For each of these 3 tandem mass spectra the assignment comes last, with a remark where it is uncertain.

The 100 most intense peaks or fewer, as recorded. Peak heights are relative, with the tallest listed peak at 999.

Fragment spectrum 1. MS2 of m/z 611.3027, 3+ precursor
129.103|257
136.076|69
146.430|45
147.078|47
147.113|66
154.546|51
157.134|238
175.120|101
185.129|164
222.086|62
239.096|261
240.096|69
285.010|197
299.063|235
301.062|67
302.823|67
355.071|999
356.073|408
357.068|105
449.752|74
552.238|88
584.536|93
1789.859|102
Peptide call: none found

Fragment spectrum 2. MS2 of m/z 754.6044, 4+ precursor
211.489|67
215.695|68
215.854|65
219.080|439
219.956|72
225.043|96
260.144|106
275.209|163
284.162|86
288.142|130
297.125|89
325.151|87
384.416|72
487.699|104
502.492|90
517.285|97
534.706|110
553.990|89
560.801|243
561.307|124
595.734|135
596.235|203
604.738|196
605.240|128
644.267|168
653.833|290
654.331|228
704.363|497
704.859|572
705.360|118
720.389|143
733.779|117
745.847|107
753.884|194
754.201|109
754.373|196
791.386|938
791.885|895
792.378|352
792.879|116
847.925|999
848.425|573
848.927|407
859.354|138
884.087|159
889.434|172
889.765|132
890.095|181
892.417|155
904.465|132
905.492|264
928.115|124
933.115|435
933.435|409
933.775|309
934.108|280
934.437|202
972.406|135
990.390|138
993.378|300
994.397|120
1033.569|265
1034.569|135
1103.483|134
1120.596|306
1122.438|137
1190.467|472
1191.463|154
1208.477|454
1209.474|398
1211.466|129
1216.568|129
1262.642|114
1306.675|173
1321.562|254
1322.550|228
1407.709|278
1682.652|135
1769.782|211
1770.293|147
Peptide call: unknown

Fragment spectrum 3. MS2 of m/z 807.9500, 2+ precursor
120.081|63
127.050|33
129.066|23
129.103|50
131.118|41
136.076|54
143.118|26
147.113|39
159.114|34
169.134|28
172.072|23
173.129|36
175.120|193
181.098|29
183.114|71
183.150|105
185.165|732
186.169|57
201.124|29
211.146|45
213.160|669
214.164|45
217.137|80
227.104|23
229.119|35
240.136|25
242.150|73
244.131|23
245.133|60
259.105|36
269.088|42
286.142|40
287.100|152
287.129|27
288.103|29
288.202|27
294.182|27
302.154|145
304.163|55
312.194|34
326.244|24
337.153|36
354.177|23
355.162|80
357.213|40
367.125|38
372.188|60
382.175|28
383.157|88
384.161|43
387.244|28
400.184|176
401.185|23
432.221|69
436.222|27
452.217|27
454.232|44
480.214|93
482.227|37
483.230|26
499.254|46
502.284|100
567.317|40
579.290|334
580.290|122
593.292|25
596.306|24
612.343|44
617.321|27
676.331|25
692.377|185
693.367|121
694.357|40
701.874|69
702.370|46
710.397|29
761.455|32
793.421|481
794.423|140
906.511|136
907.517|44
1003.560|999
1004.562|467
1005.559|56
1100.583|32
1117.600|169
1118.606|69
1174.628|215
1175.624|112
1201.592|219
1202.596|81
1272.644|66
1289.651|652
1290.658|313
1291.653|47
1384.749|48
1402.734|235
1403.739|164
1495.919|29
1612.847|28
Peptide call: unassigned

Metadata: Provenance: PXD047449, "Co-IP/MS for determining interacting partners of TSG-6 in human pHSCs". The sample was sourced from Homo sapiens. Co-immunoprecipitation with an anti-His tag antibody coupled to LC-MS/MS was used to identify proteins that bind recombinant TSG-6 in human primary hepatic stellate cells. Cells were given recombinant TSG-6 or vehicle (PBS) and harvested after 1 or 2 hours. Recorded for this sample: material: primary hepatic stellate cells; treatment: vehicle (PBS); time: 1 h; extract: anti-His tag co-immunoprecipitation. Protease for the digest: trypsin. Spectra were acquired by HCD fragmentation; the instrument was Orbitrap Fusion.